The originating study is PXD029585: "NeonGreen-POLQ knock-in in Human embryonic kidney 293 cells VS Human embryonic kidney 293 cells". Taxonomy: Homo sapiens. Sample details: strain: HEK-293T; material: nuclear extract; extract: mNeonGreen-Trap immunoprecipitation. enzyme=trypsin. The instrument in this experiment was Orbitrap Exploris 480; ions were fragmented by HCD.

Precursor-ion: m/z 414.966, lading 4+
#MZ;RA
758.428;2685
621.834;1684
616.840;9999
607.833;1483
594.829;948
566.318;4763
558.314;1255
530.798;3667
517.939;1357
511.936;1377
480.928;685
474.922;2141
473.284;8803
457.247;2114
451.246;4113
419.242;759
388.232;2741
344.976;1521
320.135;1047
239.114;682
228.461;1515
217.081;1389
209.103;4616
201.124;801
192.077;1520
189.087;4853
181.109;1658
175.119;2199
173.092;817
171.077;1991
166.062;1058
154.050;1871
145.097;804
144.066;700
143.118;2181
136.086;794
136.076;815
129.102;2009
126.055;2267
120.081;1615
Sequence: SEAHTADGISIRFPR
Est. probability: 99%
PTMs: none; Calculated monoisotopic mass: 1655.8380 Da; Explained intensity: 65%; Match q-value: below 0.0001; From protein: DNA ligase 3 (LIG3, P49916); Location: 792-806; Observed mass: 1655.835 Da
Matched peaks: 616.84 y11++, 473.28 y8++, 189.09 a2, 566.32 y10++, 209.10 internal AH, 530.80 y9++, 388.23 y6++, 758.43 y6-NH3, 175.12 y1, 457.25 y12+++, 181.11 internal AH-CO, 120.08 F immonium, 607.83 y11-H2O++, 217.08 b2, 558.31 y4-NH3, 173.09 internal TA, 145.10 internal TA-CO, 201.12 internal IS, 419.24 y3, 480.93 y13+++, 239.11 internal HT